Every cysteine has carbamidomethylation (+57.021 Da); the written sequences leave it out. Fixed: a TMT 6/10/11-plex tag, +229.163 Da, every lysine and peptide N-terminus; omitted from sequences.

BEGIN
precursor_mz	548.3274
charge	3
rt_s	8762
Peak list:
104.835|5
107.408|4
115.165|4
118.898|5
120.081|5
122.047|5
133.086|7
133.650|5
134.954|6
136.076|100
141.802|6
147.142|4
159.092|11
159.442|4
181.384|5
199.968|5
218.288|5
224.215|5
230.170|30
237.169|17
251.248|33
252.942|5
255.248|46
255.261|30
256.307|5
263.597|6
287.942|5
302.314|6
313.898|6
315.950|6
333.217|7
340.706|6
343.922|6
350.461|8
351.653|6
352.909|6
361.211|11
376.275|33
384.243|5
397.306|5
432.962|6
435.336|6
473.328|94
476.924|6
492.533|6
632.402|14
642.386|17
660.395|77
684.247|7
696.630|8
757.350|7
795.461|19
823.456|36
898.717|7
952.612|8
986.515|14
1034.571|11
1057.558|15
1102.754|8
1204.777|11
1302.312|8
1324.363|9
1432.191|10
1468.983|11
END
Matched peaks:
376.275	y1
473.328	y2
237.169	y2^2
361.211	b1
660.395	b4
823.456	b5
986.515	b6
1057.558	b7
642.386	b4-18
333.217	a1
632.402	a4
795.461	a5
136.076	Y immonium
230.170	tag ion
Leading candidate: MVSLYYAIPK, probability 0.99
PTMs: only the fixed ones
Formula: C73[13C]8H129N13[15N]2O18S
Theoretical neutral mass: 1641.9570 Da
Precursor mass error: +2.1 ppm
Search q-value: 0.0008
Protein match: Complement C3-like (A0A3Q2EAS2)
Protein positions: 1332-1341
Species: Cyprinodon variegatus
Observed mass: 1641.960 Da

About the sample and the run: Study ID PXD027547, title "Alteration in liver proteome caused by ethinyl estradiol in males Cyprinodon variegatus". Species sampled: Cyprinodon variegatus. Sample details: run type: fraction series; material: liver; sex: male; TMT mix: 5 ethinyl estradiol 100 ng/L pools and 5 solvent control (DMSO) pools; time: 7 days exposure. The digest was prepared with trypsin. What were the spectra measured on? LTQ Orbitrap Elite.